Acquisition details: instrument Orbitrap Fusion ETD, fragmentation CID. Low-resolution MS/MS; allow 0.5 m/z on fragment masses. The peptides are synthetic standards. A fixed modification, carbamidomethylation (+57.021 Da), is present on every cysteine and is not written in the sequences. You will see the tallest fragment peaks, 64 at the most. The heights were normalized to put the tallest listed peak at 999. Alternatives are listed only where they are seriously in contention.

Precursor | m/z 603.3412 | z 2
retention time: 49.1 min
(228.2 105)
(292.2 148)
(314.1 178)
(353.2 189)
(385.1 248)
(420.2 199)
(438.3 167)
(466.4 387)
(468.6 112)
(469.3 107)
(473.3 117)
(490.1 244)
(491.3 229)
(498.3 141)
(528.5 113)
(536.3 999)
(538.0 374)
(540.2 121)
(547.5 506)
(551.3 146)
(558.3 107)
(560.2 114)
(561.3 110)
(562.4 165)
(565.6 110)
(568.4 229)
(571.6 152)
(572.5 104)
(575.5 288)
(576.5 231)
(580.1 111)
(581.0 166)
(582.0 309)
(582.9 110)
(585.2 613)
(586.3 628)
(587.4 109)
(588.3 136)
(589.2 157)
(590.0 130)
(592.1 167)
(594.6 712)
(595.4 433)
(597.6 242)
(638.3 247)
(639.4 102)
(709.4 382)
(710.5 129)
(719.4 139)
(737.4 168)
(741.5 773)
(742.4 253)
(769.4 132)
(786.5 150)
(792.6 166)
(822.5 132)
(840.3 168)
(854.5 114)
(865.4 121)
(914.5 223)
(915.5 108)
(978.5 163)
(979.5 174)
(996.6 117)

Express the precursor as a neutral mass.
The value is 1204.668 Da, the product of (m/z − 1.00728) and 2.

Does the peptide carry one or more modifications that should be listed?
Modifications to report: none.

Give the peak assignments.
y2 +CL: 292.2
y3 +K: 420.2
y4 +A: 491.3
y5 +F: 638.3
y6 +V: 737.4
y7 +Q: 865.4
y8 +L: 978.5
b2 +LN: 228.2
b4 +LQ: 469.3
b5 +V: 568.4
b7 +FA: 786.5
b8 +K: 914.5
b9++ +C: 538.0
y4-H2O: 473.3
b5-NH3: 551.3
b7-NH3: 769.4
prec-H2O++: 594.6
y5 isotope: 639.4
b8 isotope: 915.5

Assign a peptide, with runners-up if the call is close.
LNLQVFAKCL (confident, 99%)